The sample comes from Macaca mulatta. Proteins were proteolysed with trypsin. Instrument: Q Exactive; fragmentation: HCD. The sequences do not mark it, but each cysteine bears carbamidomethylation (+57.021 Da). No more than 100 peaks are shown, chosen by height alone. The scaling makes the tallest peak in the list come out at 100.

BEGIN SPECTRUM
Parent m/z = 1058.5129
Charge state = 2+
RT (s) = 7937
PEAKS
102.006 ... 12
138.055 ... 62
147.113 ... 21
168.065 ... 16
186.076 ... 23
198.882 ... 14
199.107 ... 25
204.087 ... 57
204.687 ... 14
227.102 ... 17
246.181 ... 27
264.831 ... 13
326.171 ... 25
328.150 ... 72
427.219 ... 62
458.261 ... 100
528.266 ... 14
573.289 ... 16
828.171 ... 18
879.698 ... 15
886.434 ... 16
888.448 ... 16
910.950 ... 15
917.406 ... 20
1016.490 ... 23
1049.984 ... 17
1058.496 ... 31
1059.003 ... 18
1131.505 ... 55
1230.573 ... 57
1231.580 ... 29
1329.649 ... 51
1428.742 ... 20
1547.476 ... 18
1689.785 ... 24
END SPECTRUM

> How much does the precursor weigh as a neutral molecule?
Multiplying (m/z − 1.00728) by 2 gives a neutral mass of 2115.011 Da.

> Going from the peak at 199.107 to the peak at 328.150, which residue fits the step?
Spacing 129.043 -> glutamate (E), residue mass 129.043.

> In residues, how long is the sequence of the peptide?
Length: 19 residues.

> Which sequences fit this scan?
1. TPEVTCVVVDVSQEDPDVK, near certain, 99%

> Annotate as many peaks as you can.
147.113 → y1
199.107 → b2
227.102 → internal PE
246.181 → y2
326.171 → internal PEV
328.150 → b3
427.219 → b4
458.261 → y4
528.266 → b5
573.289 → y5
886.434 → b8
1016.490 → y9
1049.984 → precursor-NH3^2
1131.505 → y10
1230.573 → y11
1231.580 → y11 isotope
1329.649 → y12
1689.785 → y15